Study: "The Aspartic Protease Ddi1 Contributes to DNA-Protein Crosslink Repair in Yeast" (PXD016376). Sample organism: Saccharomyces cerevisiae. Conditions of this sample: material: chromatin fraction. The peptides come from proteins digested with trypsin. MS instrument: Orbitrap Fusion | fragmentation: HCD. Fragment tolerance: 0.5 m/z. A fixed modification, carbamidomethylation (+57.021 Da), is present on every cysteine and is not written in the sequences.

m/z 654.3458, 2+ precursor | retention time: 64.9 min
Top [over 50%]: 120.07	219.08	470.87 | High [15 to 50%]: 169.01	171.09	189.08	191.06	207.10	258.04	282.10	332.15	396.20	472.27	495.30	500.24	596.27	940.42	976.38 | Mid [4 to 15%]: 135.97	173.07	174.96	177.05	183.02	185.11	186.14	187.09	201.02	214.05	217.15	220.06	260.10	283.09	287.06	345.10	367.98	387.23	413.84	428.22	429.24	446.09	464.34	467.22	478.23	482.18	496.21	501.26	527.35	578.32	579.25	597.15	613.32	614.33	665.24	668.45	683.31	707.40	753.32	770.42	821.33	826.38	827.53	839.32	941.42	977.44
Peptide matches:
#1 FAIPAINVTSSST (confident, 99%)
Modified residues: none
Calculated monoisotopic mass: 1306.6769 Da
Precursor mass error: +0.1 ppm
Neutral mass: 1306.677 Da
Peptide ends: one end was not made by the enzyme
Fragment ions: 207.10 [y2] | 482.18 [y5] | 976.38 [y10] | 219.08 [b2] | 332.15 [b3] | 429.24 [b4] | 500.24 [b5] | 613.32 [b6] | 826.38 [b8] | 189.08 [y2-H2O] | 201.02 [b2-H2O] | 191.06 [a2] | 472.27 [a5] | 501.26 [b5 isotope] | 977.44 [y10 isotope]